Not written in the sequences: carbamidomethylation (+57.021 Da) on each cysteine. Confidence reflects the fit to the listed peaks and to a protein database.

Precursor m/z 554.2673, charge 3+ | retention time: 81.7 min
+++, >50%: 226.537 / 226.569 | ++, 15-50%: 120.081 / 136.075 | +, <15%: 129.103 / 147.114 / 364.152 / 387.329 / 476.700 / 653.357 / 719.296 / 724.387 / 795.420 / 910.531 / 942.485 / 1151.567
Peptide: DGPGSAAYFAAYELTK
Certainty: probable, 90%
Elemental formula: C76H109N17O25; Calculated monoisotopic mass: 1659.7781 Da; Precursor mass error: +1.2 ppm; Matched intensity: 42%; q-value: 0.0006; Precursor neutral mass: 1659.780 Da; Residues the ladder does not order: D1-Y8, Y12-T15
Annotated peaks: 120.081 is F immonium; 136.075 is Y immonium; 724.387 is y6; 653.357 is y5; 795.420 is y7; 364.152 is internal AYE; 129.103 is y1-18; 942.485 is y8; 719.296 is b8; 147.114 is y1

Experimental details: The sample is from Fomitopsis pinicola. Protease used: trypsin. Acquired on Orbitrap Exploris 480.